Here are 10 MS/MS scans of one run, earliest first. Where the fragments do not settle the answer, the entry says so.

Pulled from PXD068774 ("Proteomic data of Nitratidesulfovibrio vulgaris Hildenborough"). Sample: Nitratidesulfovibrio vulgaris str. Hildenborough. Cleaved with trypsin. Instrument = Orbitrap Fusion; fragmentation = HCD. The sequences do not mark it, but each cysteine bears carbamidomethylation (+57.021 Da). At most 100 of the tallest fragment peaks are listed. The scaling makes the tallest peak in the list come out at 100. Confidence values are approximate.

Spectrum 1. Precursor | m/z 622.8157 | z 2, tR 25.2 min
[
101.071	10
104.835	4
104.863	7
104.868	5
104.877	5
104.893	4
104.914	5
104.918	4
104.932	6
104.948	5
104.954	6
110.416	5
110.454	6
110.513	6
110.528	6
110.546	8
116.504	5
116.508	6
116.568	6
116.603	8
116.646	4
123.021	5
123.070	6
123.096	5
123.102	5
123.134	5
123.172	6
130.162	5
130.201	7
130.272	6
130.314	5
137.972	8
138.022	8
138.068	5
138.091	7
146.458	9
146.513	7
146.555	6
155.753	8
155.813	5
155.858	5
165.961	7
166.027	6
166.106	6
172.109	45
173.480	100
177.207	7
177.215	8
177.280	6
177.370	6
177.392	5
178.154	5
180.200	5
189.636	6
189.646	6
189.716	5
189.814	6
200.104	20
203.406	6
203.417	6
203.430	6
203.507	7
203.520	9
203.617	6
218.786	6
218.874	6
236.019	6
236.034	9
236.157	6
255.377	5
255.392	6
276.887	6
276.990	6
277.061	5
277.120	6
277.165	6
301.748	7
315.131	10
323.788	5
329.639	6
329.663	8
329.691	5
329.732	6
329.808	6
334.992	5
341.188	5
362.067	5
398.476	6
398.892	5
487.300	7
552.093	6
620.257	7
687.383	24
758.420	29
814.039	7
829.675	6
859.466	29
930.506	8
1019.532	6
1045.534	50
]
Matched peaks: nothing assigned
Putative peptide: no peptide assigned

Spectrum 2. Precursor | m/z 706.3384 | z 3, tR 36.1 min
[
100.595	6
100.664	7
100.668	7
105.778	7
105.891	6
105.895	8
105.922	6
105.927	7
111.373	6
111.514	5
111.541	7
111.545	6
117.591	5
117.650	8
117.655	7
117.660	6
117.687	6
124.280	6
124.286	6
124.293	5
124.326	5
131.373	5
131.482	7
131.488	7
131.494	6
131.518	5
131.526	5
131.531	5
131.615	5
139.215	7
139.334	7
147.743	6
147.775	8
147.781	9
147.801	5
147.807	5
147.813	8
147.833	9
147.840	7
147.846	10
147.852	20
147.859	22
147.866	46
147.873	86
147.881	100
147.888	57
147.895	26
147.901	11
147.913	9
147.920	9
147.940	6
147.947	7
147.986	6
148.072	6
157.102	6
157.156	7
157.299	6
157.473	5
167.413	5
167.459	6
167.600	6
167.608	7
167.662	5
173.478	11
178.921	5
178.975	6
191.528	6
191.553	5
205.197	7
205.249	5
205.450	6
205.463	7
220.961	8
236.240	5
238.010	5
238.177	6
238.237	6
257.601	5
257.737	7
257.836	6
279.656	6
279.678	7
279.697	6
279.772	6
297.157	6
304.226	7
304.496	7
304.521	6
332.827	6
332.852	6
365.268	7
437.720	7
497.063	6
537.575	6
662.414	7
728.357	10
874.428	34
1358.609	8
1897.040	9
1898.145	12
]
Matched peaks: nothing assigned
Putative peptide: no peptide assigned

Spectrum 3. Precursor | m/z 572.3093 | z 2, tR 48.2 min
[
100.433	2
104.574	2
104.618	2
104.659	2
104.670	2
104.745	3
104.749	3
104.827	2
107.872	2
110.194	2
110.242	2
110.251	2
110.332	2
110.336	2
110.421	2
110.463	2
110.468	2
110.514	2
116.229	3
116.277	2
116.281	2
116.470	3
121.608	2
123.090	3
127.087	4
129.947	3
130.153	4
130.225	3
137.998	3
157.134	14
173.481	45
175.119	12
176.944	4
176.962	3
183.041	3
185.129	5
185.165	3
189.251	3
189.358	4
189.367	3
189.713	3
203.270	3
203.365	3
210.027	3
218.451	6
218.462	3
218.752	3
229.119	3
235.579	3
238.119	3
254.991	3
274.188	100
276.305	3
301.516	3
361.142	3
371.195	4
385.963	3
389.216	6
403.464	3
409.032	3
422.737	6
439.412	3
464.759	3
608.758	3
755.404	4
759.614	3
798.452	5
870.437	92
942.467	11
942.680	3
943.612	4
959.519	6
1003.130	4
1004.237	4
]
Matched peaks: 175.12 = y1 +R | 274.19 = y2 +V | 389.22 = y3 +D | 422.74 = y7^2 | 185.13 = b2 +AL | 371.20 = b4 +DA | 755.40 = b7 +IRD | 870.44 = b8 +D | 942.47 = y8-NH3 | 157.13 = a2 | 229.12 = LD internal
Putative peptide: ALDAIRDDVR
ID confidence: medium, 70%

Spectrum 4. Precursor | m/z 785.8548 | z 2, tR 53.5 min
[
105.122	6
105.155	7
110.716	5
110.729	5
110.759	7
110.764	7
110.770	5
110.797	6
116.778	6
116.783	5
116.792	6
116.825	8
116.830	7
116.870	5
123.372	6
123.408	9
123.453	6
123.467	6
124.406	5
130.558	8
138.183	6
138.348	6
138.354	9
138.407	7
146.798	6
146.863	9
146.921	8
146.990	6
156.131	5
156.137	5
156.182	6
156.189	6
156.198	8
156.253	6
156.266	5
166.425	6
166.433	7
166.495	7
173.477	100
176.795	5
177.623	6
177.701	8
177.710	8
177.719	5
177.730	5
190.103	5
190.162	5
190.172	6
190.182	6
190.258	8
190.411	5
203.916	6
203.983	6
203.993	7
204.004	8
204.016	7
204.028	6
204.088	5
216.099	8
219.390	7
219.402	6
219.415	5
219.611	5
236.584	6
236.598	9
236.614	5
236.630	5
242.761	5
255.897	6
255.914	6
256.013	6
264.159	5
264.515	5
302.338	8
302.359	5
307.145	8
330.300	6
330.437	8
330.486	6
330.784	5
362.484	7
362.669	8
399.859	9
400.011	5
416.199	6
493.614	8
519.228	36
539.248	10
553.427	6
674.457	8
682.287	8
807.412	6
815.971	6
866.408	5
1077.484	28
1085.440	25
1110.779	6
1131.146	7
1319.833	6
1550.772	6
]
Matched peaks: 307.15 = y2 +CK | 519.23 = y4 +PD | 682.29 = y5 +Y | 1085.44 = y9
Putative peptide: AGPFLACTAYPDCK
ID confidence: medium, 75%

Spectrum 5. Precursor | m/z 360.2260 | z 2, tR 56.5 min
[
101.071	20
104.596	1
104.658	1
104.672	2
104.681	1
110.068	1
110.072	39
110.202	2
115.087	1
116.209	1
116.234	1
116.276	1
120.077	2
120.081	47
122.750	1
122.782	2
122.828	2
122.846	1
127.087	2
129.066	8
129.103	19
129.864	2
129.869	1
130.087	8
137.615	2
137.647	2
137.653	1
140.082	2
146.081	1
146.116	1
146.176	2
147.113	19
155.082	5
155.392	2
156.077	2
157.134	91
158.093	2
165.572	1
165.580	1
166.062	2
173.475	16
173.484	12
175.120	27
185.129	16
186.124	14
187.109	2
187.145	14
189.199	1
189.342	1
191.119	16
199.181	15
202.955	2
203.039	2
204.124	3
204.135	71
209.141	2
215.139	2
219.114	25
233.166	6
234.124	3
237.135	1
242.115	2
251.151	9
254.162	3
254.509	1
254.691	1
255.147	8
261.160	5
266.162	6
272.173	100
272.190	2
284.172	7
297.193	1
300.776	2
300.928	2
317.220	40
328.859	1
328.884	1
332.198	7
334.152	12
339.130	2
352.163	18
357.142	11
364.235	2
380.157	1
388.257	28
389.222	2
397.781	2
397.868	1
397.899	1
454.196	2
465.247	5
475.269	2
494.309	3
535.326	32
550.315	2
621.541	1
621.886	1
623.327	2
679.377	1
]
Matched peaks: 147.11 = y1 +K | 204.14 = y2 +G | 317.22 = y3 +L | 388.26 = y4 +A | 535.33 = y5 +F | 185.13 = b2 +AL | 332.20 = b3 +F | 129.10 = y1-H2O | 130.09 = y1-NH3 | 186.12 = y2-H2O | 187.11 = y2-NH3 | 157.13 = a2 | 191.12 = FA-CO internal | 219.11 = FA internal | 233.17 = LF-CO internal | 261.16 = LF internal | 389.22 = FALG internal | 120.08 = immonium F
Putative peptide: ALFALGK
ID confidence: medium, 75%

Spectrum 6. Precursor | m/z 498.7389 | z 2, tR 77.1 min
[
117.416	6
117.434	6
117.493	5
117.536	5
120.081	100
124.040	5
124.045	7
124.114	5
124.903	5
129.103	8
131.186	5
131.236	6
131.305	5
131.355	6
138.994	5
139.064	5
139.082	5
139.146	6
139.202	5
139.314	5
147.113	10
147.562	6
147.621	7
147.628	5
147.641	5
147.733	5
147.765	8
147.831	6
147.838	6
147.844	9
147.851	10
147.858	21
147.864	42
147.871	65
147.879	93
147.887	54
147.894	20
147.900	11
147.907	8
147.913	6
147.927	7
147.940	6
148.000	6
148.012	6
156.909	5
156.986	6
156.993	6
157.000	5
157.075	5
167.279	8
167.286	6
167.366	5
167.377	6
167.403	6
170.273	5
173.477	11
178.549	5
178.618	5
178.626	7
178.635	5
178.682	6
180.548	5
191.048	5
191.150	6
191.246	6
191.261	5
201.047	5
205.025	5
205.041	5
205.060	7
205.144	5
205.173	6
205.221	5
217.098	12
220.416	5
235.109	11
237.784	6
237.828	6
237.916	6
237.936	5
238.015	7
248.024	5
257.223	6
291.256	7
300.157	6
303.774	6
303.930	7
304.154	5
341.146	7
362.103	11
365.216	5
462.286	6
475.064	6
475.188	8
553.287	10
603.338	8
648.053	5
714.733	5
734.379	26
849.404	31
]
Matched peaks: 147.11 = y1 +K | 603.34 = y5 | 734.38 = y6 +M | 849.40 = y7 +D | 129.10 = y1-H2O | 235.11 = a2 | 120.08 = immonium F
Putative peptide: FDMDDLLK
ID confidence: medium, 65%

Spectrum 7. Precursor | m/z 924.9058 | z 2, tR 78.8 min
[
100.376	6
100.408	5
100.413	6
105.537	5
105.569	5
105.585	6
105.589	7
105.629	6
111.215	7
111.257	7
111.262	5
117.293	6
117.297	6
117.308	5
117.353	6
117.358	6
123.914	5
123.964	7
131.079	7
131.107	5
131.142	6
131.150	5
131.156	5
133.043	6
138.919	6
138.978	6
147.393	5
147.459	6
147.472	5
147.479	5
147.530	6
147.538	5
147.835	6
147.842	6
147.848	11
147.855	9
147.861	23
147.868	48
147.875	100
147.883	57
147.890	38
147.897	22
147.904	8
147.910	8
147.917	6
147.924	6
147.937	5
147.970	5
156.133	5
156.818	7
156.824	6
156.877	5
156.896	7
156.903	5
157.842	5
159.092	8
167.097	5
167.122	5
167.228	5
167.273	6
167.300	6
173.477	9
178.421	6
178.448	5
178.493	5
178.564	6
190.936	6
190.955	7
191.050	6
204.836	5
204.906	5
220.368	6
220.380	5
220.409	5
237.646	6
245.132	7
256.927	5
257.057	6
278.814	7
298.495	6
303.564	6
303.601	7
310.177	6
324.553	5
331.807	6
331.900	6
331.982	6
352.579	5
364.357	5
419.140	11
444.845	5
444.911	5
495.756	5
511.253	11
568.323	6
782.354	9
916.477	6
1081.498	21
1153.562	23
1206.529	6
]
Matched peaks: 310.18 = y2 +YK | 511.25 = y4 +NS | 1153.56 = y9 | 419.14 = b3-H2O | 133.04 = immonium C(cam) | 159.09 = immonium W
Putative peptide: EFCCVTNQWINSYK
ID confidence: low, 40%

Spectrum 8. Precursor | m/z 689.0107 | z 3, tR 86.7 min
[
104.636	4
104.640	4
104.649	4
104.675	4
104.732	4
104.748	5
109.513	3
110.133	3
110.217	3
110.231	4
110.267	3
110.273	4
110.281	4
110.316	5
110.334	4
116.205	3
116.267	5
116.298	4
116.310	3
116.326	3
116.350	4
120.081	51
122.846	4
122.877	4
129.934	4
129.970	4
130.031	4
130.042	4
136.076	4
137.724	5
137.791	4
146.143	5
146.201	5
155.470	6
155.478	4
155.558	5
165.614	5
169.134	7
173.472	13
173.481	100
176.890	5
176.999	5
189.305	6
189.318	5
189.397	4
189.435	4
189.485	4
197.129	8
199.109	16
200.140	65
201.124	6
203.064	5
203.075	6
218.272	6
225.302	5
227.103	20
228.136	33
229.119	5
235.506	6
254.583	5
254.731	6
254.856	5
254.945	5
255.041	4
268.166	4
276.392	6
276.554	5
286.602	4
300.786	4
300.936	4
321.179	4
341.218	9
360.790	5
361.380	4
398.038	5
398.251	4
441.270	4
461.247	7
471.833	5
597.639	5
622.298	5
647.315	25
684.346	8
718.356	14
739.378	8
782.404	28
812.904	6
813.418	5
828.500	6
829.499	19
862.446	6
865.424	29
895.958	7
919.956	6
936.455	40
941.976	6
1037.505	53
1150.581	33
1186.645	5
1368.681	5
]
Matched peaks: nothing assigned
Putative peptide: no peptide assigned
A peptide near this m/z would explain some peaks: NILTAFAGESQAR [z=2] - 228.14 = b2 | 341.22 = b3 | 461.25 = y4 | 647.32 = y6 | 936.46 = y9 | 1037.51 = y10 | 1150.58 = y11

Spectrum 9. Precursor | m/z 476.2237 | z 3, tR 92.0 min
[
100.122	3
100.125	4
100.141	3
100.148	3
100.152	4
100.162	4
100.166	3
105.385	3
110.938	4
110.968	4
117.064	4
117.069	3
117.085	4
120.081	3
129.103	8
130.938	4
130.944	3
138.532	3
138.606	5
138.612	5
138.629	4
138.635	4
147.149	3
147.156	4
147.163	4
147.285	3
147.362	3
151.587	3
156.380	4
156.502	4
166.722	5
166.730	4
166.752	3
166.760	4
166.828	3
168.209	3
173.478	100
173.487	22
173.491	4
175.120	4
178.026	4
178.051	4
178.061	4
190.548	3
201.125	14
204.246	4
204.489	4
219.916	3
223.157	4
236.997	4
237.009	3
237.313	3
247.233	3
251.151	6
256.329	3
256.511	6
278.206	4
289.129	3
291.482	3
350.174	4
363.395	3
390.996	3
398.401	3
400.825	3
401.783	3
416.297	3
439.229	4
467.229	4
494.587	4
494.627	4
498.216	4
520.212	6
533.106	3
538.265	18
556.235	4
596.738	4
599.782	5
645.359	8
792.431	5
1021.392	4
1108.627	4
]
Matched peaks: nothing assigned
Putative peptide: unknown

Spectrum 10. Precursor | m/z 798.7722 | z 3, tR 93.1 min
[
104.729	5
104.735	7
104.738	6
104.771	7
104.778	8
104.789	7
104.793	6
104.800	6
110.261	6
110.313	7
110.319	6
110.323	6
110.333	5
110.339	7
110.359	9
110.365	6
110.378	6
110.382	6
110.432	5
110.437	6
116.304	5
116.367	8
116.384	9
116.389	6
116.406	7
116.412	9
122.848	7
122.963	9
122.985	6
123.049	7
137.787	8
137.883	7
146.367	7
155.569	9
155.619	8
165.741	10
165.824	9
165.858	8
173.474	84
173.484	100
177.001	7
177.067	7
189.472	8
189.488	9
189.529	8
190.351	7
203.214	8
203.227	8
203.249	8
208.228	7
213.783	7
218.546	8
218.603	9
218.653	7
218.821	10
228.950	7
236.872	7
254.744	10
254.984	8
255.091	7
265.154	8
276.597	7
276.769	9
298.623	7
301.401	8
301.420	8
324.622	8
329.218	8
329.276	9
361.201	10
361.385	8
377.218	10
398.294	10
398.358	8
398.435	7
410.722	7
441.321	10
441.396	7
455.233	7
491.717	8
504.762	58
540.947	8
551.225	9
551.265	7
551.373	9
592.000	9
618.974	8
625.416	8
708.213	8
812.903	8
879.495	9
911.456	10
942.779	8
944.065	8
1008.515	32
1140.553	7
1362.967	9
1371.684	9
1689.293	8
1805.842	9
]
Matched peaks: 911.46 = y9 | 1008.52 = y10 +P | 504.76 = y10^2 | 879.50 = b9
Putative peptide: VVGDIPQGLPPLSLPPAPDGDAIR
ID confidence: low, 60%